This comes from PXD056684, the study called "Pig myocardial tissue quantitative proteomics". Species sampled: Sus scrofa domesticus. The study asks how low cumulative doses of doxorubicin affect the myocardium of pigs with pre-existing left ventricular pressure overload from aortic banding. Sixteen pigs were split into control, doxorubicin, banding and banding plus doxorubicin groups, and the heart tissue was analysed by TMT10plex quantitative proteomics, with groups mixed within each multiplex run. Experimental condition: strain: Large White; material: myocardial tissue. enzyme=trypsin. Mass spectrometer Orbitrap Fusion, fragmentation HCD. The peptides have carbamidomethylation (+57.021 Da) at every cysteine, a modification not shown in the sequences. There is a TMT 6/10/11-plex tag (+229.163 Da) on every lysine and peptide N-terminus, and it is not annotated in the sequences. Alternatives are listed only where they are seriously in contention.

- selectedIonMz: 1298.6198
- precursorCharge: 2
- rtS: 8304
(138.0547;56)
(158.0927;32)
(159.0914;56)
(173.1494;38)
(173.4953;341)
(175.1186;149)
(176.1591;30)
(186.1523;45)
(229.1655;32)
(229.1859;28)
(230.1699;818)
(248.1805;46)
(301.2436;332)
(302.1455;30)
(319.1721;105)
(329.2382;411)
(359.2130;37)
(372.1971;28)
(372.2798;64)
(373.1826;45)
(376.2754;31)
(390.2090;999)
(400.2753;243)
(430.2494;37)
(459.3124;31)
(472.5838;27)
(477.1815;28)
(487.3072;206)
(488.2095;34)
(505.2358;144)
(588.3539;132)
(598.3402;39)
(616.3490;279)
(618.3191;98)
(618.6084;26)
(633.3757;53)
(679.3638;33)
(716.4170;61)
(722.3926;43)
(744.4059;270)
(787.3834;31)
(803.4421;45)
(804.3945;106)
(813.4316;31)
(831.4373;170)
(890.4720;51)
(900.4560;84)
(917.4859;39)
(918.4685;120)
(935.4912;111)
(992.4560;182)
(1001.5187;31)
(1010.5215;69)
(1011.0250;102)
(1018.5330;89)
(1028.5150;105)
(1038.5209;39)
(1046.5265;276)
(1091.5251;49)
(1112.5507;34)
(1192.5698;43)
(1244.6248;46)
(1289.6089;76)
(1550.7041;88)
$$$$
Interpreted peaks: 158.0927 y1-17 | 159.0914 imm W | 175.1186 y1 | 230.1699 cleaved tag | 301.2436 a1 | 302.1455 y3-17 | 319.1721 y3 | 329.2382 b1 | 372.1971 y4-18 | 372.2798 a2 | 373.1826 y4-17 | 390.2090 y4 | 400.2753 b2 | 459.3124 a3 | 487.3072 b3 | 488.2095 y5-17 | 505.2358 y5 | 588.3539 a4 | 598.3402 b4-18 | 616.3490 b4 | 618.3191 y6 | 716.4170 a5 | 744.4059 b5 | 803.4421 a6 | 804.3945 y7 | 813.4316 b6-18 | 831.4373 b6 | 890.4720 a7 | 900.4560 b7-18 | 918.4685 b7 | 992.4560 y9 | 1018.5330 a8 | 1028.5150 b8-18 | 1046.5265 b8 | 1091.5251 y10 | 1192.5698 y11 | 1244.6248 b10 | 1289.6089 prec-18^2 | 1550.7041 y14
Best match: VASEQSSQPTCTVGMWIDAGSR [secure]
Mods: only the fixed ones; Matched intensity: 82%; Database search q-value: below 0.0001; Source protein: Cytochrome b-c1 complex subunit 1, mitochondrial (UQCRC1, A0A8D1YHY6); Protein positions: 60-81; Species: Sus scrofa